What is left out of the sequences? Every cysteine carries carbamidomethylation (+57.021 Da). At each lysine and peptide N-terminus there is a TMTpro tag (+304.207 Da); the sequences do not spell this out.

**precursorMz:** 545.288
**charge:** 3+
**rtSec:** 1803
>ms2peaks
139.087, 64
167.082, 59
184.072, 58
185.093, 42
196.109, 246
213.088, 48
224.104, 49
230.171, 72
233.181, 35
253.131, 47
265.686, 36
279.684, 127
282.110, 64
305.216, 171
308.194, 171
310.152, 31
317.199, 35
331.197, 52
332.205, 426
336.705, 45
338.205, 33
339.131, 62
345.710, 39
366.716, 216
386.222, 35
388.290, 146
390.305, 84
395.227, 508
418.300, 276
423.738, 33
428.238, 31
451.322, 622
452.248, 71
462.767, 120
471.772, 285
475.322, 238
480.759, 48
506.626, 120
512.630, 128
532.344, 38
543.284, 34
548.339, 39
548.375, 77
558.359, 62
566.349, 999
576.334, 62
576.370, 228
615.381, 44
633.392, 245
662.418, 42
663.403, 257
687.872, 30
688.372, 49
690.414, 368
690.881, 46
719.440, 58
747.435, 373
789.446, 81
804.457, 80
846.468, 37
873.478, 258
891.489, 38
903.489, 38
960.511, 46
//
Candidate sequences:
#1 LGTGGGGS[Phospho]PDK | 0.99
Mods: phosphorylation on S8 | Molecular formula: C54[13C]14H115N14[15N]4O25P | Matched intensity: 73% | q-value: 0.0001 | Protein's organism: Mus musculus
Fragment assignments: 185.093 [internal-PD-CO]; 213.088 [internal-PD]; 305.216 [intact tag]; 332.205 [y3++]; 366.716 [y4-H3PO4++]; 390.305 [a1]; 395.227 [y5-H3PO4++]; 418.300 [b1]; 423.738 [y6-H3PO4++]; 451.322 [y1]; 452.248 [y7-H3PO4++]; 475.322 [b2]; 480.759 [y8-H3PO4++]; 512.630 [parent-H3PO4+++]; 548.339 [y2-H2O]; 548.375 [a3]; 558.359 [b3-H2O]; 566.349 [y2]; 576.370 [b3]; 615.381 [b4-H2O]; 633.392 [b4]; 662.418 [a5]; 663.403 [y3]; 690.414 [b5]; 719.440 [a6]; 747.435 [b6]; 789.446 [y5-H3PO4]; 804.457 [b7]; 846.468 [y6-H3PO4]; 873.478 [b8-H3PO4]; 903.489 [y7-H3PO4]; 960.511 [y8-H3PO4]

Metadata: Source species: Mus musculus. The study tests whether chronic continuous hypoxia (11% oxygen) prevents neurodegeneration in a mouse Parkinson's disease model made by intrastriatal injection of alpha-synuclein preformed fibrils, with alpha-synuclein monomer as the control. Substantia nigra proteomes and phosphoproteomes from four groups (monomer or fibril injection, each under normoxia or hypoxia) were quantified by TMTpro multiplexing. Recorded for this sample: strain: C57BL/6J; material: substantia nigra; extract: phosphopeptide enrichment (Fe-NTA); method: TMTpro multiplex, Orbitrap LC-MS/MS; mixed conditions: alpha-synuclein monomer or preformed fibril injection, normoxia (21% oxygen) or hypoxia (11% oxygen). The sample was digested using trypsin. MS2 fragmentation method: HCD.